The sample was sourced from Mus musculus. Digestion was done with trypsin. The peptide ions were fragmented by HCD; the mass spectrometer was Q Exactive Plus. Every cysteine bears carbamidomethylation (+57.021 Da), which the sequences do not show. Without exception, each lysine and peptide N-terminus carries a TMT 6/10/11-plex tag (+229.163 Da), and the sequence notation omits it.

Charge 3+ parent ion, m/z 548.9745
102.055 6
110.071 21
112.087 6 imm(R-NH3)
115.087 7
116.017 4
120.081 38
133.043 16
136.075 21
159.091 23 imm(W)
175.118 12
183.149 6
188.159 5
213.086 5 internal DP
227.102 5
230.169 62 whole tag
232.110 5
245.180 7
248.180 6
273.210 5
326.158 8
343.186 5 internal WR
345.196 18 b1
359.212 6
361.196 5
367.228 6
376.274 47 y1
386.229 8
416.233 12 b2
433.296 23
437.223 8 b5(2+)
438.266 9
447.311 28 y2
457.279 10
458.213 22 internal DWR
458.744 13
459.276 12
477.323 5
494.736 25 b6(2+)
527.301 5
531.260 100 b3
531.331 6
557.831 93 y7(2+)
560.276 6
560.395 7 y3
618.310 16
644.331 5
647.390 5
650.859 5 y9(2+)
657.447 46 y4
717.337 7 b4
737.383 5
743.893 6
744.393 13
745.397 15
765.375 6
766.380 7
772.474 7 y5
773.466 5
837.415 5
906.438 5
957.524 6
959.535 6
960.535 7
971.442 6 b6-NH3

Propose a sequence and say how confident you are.
* DADWRDPLAK | very high, 99%

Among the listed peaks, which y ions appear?
y1, y2, y3, y4, y5, y7 and y9.

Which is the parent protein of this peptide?
Pre-mRNA-splicing factor CWC22 homolog (Cwc22, Q8C5N3), residues 778 to 787.

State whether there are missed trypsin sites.
1 left uncut: after R5.

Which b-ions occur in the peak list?
b1, b2, b3, b4, b5 and b6.